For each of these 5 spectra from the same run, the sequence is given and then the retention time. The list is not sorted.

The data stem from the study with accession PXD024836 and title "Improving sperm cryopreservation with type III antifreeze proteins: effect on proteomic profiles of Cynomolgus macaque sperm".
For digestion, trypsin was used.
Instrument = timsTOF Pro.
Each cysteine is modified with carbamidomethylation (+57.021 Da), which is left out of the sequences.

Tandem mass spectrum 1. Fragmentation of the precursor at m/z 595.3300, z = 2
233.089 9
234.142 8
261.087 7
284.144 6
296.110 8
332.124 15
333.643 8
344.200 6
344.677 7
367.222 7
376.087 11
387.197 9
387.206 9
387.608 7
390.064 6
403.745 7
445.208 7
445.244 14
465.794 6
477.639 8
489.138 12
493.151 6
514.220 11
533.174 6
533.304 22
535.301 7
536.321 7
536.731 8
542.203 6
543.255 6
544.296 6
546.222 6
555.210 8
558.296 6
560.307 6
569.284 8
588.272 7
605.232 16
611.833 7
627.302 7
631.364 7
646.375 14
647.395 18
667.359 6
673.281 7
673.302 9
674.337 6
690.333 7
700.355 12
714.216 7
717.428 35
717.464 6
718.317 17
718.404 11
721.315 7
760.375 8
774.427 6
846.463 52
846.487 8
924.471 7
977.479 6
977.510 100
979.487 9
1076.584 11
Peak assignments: 533.304 = y4 | 717.428 = y6 | 846.487 = y7 | 977.510 = y8 | 1076.584 = y9 | 344.200 = b3 | 332.124 = internal MEA | 387.206 = internal ICI | 445.208 = internal MEAI
Possible identities:
1. LVMEAICILK	very high
Eluted at 55.6 min

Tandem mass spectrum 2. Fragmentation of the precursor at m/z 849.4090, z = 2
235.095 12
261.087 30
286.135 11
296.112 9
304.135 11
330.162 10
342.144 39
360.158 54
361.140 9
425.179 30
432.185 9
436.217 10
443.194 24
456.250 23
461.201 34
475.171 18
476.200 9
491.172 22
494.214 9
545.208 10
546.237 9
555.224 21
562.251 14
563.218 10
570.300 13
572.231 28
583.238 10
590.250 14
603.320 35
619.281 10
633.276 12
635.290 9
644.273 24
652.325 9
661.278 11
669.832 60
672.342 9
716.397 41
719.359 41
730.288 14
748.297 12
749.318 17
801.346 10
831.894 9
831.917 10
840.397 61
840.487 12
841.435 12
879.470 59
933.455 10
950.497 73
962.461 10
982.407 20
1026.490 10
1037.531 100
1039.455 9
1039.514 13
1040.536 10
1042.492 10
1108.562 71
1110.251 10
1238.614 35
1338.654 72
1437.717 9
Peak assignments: 456.250 = y4 | 603.320 = y5 | 716.397 = y6 | 879.470 = y7 | 950.497 = y8 | 1037.531 = y9 | 1108.562 = y10 | 1338.654 = y12 | 669.832 = y12^2 | 1437.717 = y13 | 719.359 = y13^2 | 261.087 = b2 | 360.158 = b3 | 461.201 = b4 | 590.250 = b5 | 661.278 = b6 | 748.297 = b7 | 982.407 = b9 | 342.144 = b3-18 | 443.194 = b4-18 | 572.231 = b5-18 | 730.288 = b7-18 | 801.346 = b8-18 | 562.251 = a5 | 840.397 = precursor-18^2 | 330.162 = internal VTE
Possible identities:
1. EMVTEASAYLFHATK	very high
Eluted at 44.2 min

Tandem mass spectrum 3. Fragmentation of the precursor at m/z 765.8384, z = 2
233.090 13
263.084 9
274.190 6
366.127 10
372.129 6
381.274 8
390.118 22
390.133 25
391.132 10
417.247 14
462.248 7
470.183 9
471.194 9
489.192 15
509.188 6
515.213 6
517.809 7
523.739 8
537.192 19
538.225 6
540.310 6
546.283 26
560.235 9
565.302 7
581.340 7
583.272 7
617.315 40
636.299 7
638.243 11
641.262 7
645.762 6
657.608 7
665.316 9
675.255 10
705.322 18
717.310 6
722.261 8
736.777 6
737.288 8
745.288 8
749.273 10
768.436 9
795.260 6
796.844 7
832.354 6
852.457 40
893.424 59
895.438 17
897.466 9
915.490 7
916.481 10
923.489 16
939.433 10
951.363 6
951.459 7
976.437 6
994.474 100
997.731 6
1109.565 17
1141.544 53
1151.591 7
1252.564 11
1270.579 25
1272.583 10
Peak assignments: 417.247 = y3 | 546.283 = y4 | 617.315 = y5 | 893.424 = y7 | 994.474 = y8 | 1141.544 = y9 | 1270.579 = y10 | 390.133 = b3 | 537.192 = b4 | 638.243 = b5 | 1252.564 = y10-18 | 749.273 = b6-18 | 233.090 = a2
Possible identities:
1. MEEFTEFAELER	very high
Eluted at 53.0 min

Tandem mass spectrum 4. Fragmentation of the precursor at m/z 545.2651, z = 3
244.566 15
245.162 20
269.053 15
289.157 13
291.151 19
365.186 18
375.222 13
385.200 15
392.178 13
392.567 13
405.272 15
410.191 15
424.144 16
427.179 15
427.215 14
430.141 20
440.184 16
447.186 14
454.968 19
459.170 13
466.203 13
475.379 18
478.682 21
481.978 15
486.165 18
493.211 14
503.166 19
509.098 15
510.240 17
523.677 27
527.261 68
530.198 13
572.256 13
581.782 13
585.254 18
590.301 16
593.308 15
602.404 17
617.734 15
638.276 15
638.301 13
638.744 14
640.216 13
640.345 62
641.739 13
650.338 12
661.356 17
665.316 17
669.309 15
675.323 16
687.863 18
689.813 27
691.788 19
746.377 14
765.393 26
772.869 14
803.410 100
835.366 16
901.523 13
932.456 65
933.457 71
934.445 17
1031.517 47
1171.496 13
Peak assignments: 289.157 = y2 | 527.261 = y4 | 640.345 = y5 | 803.410 = y6 | 932.456 = y7 | 1031.517 = y8 | 581.782 = y9^2 | 689.813 = y11^2 | 746.377 = y12^2 | 510.240 = y4-17 | 772.869 = y13-18^2 | 585.254 = b6-18 | 392.178 = internal VEY | 447.186 = internal SEMV | 933.457 = y7 isotope
Possible identities:
1. AALSEMVEYITHNR	very high
Eluted at 54.4 min

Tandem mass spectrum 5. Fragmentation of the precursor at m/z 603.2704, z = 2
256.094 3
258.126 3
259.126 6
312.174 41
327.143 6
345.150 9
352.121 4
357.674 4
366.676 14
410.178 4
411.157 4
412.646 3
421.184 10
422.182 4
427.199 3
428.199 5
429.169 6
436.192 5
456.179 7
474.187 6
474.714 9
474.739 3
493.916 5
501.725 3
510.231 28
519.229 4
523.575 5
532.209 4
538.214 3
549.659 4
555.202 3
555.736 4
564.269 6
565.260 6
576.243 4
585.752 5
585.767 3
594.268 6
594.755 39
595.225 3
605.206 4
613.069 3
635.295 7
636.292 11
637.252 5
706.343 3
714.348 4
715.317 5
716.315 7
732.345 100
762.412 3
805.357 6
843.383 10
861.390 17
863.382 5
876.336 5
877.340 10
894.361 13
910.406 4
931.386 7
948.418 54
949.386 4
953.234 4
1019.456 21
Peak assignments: 312.174 = y2 | 427.199 = y3 | 635.295 = y5 | 732.345 = y6 | 366.676 = y6^2 | 861.390 = y7 | 948.418 = y8 | 474.714 = y8^2 | 1019.456 = y9 | 510.231 = y9^2 | 345.150 = b3 | 474.187 = b4 | 894.361 = b8 | 410.178 = y3-17 | 715.317 = y6-17 | 357.674 = y6-18^2 | 843.383 = y7-18 | 931.386 = y8-17 | 501.725 = y9-17^2 | 327.143 = b3-18 | 456.179 = b4-18 | 594.268 = precursor-18^2 | 594.755 = precursor-17^2
Possible identities:
1. WASEPAHDHR	very high
Eluted at 3.4 min